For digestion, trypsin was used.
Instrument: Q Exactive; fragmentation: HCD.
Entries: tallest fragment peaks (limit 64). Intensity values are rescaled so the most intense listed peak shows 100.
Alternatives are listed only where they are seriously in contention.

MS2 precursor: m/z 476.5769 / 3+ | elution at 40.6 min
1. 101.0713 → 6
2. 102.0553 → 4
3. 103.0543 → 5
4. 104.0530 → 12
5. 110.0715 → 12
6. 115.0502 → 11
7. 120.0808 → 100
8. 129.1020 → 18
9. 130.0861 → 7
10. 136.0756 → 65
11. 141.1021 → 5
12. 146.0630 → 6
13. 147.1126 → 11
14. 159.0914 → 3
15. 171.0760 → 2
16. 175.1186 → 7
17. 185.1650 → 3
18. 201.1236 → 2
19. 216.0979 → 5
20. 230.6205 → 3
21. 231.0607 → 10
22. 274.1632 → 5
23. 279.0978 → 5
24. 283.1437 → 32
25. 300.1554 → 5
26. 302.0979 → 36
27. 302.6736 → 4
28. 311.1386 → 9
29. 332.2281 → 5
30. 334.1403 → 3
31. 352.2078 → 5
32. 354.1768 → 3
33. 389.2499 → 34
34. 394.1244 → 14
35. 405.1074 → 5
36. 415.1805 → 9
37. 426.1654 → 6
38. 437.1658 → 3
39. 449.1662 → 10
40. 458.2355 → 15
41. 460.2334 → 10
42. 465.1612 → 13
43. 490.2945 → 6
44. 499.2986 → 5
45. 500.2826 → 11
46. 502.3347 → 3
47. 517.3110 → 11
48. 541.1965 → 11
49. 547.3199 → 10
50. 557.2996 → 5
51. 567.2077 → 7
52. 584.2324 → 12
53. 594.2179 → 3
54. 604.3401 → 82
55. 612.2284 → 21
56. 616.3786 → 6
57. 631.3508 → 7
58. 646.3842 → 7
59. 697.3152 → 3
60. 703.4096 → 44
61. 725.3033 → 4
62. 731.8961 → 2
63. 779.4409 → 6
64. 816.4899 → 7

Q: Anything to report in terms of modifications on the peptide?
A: Yes. Modification entry: a diglycine remnant of ubiquitin on K10.

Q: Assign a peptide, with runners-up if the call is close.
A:
1. FYDDAIVSQK[GG]K | very strong, 99%

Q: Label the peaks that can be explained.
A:
147.11,y1
389.25,y2
517.31,y3
604.34,y4
302.67,y4²⁺
703.41,y5
352.21,y5²⁺
816.49,y6
311.14,b2
426.17,b3
541.20,b4
612.23,b5
129.10,y1-H2O
130.09,y1-NH3
499.30,y3-H2O
500.28,y3-NH3
594.22,b5-H2O
283.14,a2
584.23,a5
216.10,internal SQ
231.06,internal DD
279.10,internal YD
300.16,internal DAI
302.10,internal DDA
394.12,internal YDD
415.18,internal DDAI
458.24,internal SQK[GG]
465.16,internal YDDA
557.30,internal VSQK[GG]
101.07,Q immonium
120.08,F immonium
136.08,Y immonium

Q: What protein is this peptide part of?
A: U5 small nuclear ribonucleoprotein 200 kDa helicase (Snrnp200, Q6P4T2), residues 275 to 285.